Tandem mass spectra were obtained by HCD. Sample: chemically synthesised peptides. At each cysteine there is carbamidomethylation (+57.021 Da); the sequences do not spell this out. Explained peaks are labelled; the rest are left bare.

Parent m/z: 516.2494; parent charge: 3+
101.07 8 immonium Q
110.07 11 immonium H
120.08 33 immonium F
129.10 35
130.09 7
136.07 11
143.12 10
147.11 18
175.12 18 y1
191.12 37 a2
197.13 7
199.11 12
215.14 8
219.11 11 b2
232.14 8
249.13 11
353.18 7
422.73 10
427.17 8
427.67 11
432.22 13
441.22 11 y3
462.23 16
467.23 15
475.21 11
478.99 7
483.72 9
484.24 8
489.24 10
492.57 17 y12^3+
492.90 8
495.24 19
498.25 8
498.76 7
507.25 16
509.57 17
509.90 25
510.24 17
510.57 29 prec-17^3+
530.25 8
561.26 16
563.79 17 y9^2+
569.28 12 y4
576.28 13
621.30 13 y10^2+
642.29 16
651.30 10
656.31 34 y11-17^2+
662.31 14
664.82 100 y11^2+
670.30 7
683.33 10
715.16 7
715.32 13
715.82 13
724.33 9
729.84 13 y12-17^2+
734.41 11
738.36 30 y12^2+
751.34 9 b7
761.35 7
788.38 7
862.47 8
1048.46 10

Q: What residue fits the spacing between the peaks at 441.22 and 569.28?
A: A gap of 128.06 fits glutamine (Q), residue mass 128.06.

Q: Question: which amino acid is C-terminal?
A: Arginine, written R.

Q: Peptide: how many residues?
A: 13 amino acid residues.

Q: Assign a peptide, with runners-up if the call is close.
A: AFSDRSSLNQHER
Certainty: 0.99